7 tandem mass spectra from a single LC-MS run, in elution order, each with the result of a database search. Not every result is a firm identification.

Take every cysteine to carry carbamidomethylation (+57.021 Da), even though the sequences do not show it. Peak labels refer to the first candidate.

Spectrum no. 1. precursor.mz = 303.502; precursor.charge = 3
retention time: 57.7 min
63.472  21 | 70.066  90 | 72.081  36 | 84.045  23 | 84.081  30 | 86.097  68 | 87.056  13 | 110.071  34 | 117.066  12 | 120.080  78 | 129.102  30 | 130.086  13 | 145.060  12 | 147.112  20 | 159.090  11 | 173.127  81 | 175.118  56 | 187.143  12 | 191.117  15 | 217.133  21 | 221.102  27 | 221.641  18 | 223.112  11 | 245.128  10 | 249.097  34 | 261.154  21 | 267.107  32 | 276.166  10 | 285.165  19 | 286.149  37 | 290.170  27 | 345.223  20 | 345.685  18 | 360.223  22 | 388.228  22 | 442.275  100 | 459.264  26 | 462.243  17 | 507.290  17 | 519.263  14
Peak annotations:
imm. P 70.066
imm. V 72.081
imm. E-H2O 84.045
imm. L/I 86.097
imm. H 110.071
a2 173.127
y1 175.118
y4(2+) 221.641
internal EH-H2O 249.097
internal EH 267.107
y5(2+) 290.170
y3 345.223
y6-H2O(2+) 345.685
y4 442.275
Call: SLEHPAVR 0.95
Elemental formula: C39H65N13O12; Explained intensity: 54%; Neutral mass: 907.484 Da

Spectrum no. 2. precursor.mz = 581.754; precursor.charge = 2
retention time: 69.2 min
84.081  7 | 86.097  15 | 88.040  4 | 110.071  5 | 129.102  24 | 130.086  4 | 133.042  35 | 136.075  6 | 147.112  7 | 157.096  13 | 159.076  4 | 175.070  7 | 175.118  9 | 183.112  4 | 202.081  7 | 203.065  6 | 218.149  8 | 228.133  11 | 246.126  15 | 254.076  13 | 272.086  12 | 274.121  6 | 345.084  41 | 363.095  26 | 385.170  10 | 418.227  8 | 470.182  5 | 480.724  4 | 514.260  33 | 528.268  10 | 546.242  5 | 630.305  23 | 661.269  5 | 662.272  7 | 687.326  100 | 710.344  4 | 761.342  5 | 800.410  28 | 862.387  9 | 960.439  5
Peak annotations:
imm. K-NH3 84.081
imm. L/I 86.097
a1 88.040
y1-H2O 129.102
y1-NH3 130.086
imm. C(cam) 133.042
y1 147.112
a2 175.070
b2 203.065
y2 218.149
internal CI-CO 246.126
internal CI 274.121
b3-H2O 345.084
b3 363.095
y4 418.227
y9(2+) 480.724
y6 630.305
y7 687.326
y8 800.410
y9 960.439
Call: DSCIGPDAEAK 0.99
Elemental formula: C46H75N13O20S; Explained intensity: 68%; Neutral mass: 1161.493 Da

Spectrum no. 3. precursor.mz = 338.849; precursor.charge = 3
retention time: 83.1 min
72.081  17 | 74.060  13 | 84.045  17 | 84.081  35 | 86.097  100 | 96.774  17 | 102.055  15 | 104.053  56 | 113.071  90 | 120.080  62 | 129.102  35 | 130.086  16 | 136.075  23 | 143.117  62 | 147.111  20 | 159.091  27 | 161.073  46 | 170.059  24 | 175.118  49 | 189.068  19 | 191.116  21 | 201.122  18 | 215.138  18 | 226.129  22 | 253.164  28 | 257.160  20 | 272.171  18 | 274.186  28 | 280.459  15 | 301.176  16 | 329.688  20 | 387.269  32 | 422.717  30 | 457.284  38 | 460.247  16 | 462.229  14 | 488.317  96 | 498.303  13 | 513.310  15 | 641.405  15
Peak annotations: none made
Call: no confident match
Neutral mass: 1013.525 Da

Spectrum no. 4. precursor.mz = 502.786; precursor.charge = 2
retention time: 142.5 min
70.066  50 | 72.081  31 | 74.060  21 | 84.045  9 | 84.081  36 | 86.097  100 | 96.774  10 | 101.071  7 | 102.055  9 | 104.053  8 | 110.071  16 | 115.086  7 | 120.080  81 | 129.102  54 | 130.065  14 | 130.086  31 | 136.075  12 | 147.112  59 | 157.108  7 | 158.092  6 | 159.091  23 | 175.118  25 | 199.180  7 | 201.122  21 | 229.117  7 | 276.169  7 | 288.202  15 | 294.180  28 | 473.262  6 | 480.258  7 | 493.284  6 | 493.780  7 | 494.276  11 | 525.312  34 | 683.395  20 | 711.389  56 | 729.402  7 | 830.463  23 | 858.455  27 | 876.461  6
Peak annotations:
imm. P 70.066
imm. K-NH3 84.081
imm. L/I 86.097
imm. F 120.080
y1-H2O 129.102
y1-NH3 130.086
y1 147.112
imm. W 159.091
internal SL 201.122
y2-H2O 276.169
y2 294.180
y3 480.258
precursor-H2O(2+) 493.780
precursor-NH3(2+) 494.276
b5 525.312
a6 683.395
b6 711.389
a7 830.463
b7 858.455
Call: RPSLAWFK 0.55
Neutral mass: 1003.557 Da

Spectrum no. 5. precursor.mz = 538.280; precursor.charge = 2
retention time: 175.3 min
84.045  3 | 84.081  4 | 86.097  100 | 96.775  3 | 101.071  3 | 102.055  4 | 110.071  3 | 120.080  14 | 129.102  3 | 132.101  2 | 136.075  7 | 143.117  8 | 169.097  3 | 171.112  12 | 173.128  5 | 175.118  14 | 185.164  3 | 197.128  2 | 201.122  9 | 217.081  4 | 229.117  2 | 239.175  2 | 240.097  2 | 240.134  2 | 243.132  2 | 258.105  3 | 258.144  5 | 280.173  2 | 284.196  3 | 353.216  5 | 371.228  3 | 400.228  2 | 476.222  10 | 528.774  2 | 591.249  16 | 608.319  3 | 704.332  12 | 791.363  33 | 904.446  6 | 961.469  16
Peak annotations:
imm. L/I 86.097
a2 143.117
b2 171.112
internal LS-CO 173.128
y1 175.118
internal LS 201.122
internal ID 229.117
internal GLS-H2O 240.134
internal GLS 258.144
b3 284.196
b4-H2O 353.216
b4 371.228
y3 476.222
precursor-H2O(2+) 528.774
y4 591.249
y5 704.332
y6 791.363
y7 904.446
y8 961.469
Call: LGLSIDWDR picked at isotope +1 0.99
Elemental formula: C48H75N13O15; Explained intensity: 78%; Neutral mass: 1074.545 Da (M+1 peak)

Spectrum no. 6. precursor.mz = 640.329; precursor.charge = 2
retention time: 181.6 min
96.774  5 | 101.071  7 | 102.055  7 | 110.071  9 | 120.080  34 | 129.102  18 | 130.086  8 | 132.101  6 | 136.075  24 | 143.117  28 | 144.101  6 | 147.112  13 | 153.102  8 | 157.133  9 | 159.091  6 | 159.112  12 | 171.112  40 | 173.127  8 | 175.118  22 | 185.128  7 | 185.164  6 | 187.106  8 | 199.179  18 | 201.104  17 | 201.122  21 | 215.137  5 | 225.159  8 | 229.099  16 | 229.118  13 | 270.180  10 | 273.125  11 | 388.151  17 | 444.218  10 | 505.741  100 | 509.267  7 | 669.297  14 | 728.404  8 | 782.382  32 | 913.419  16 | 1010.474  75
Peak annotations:
imm. F 120.080
y1-H2O 129.102
y1-NH3 130.086
a2 143.117
y1 147.112
b2-H2O 153.102
b2 171.112
internal PM-CO 201.104
internal PM 229.099
b3 270.180
y9(2+) 505.741
y5 509.267
y6 669.297
y7 782.382
y8 913.419
y9 1010.474
Call: GLVPMLCGSAFK 0.99
Elemental formula: C57H94N14O15S2; Explained intensity: 63%; Neutral mass: 1278.643 Da

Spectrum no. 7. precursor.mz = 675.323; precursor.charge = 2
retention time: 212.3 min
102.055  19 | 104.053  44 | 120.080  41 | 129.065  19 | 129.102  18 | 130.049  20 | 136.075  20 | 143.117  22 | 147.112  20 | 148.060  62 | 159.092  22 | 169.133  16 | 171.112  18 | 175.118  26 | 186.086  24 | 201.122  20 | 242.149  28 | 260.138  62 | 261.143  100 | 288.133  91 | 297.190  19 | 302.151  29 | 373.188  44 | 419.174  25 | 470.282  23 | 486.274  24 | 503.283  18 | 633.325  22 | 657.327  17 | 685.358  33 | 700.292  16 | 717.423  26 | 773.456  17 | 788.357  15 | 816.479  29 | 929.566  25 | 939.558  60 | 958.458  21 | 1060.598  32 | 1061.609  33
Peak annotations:
imm. E 102.055
imm. M 104.053
y1-H2O 130.049
y1 148.060
b2 186.086
internal GIA 242.149
y2 261.143
internal MGI 302.151
internal MGIA 373.188
y6 633.325
b7-NH3 700.292
b8 788.357
b10 958.458
Call: ANETMGIALGMIE 0.99
Elemental formula: C56H96N14O20S2; Explained intensity: 36%; Neutral mass: 1348.631 Da

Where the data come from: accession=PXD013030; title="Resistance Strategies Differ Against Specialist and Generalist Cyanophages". Sample details: organism: Synechococcus; treatment: cyanophage infection. Enzyme used for proteolysis: trypsin. MS/MS on Q Exactive, fragmentation by HCD.